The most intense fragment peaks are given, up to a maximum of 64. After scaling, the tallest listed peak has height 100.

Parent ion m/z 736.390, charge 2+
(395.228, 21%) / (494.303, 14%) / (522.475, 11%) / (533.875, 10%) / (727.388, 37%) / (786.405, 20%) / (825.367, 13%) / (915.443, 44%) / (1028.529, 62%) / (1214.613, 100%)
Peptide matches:
1. EKSVLEYEVTFK 0.99
Formula: C68H106N14O22
Monoisotopic mass: 1470.7606 Da
Backbone bonds with an ion: 6 of 11
Observed mass: 1470.765 Da
Peaks accounted for:
(395.228, 21%) y3 / (494.303, 14%) y4 / (522.475, 11%) ? / (533.875, 10%) ? / (727.388, 37%) p-H2O++ / (786.405, 20%) y6 / (825.367, 13%) ? / (915.443, 44%) y7 / (1028.529, 62%) y8 / (1214.613, 100%) y10

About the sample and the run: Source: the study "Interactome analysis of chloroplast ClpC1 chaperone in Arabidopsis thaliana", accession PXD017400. The biological source of the sample is Arabidopsis thaliana. Sample details: material: rosette leaf, StrepTactin affinity eluate. Digestion enzyme: trypsin. Tandem mass spectra were obtained on Q Exactive.